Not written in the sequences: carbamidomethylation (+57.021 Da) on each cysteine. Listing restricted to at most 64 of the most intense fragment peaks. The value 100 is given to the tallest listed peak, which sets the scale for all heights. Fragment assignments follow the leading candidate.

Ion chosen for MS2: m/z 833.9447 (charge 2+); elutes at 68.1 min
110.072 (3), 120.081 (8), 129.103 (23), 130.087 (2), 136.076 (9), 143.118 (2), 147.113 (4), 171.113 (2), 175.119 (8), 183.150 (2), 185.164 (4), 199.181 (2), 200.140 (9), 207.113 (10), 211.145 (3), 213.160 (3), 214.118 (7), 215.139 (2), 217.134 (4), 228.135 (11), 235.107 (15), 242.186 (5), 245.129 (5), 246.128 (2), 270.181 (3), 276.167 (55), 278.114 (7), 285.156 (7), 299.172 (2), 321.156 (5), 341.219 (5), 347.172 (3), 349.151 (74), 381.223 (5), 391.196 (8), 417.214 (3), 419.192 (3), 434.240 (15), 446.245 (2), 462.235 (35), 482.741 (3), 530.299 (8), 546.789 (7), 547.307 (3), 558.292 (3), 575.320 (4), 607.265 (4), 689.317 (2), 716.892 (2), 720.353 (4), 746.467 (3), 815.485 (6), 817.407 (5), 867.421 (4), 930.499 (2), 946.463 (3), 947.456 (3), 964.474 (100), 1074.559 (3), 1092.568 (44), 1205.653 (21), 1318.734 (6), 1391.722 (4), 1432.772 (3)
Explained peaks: y_1 at 175.12, y_2 at 276.17, y_3 at 391.20, y_5 at 607.27, y_6 at 720.35, y_7 at 867.42, y_8 at 964.47, y_8++ at 482.74, y_9 at 1092.57, y_9++ at 546.79, y_10 at 1205.65, y_11 at 1318.73, y_12 at 1432.77, y_12++ at 716.89, b_2 at 235.11, b_3 at 349.15, b_4 at 462.24, b_5 at 575.32, b_12 at 1391.72, y_8-H2O at 946.46, y_8-NH3 at 947.46, y_9-H2O at 1074.56, b_5-NH3 at 558.29, a_2 at 207.11, a_3 at 321.16, a_4 at 434.24, int NL-CO at 200.14, int PF-CO at 217.13, int NL at 228.14, int IK at 242.19, int PF at 245.13, int YN at 278.11, int NLI at 341.22, int PFLSED at 689.32, imm. F at 120.08, imm. Y at 136.08
Putative IDs:
1) AYNLIKPFLSEDTR [0.99]
Modifications: none
Formula: C76H119N19O23
Mass error: +1.3 ppm
Matched intensity: 81%
Backbone bonds with an ion: 11 of 13
From protein: SEC14-like protein 2 (SEC14L2, O76054)
Measured neutral mass: 1665.875 Da

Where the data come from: Taxon: Homo sapiens. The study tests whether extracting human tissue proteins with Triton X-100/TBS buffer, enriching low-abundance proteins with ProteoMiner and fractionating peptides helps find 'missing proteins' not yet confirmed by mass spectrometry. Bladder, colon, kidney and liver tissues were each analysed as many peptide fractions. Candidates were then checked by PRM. Fragmentation mode: HCD.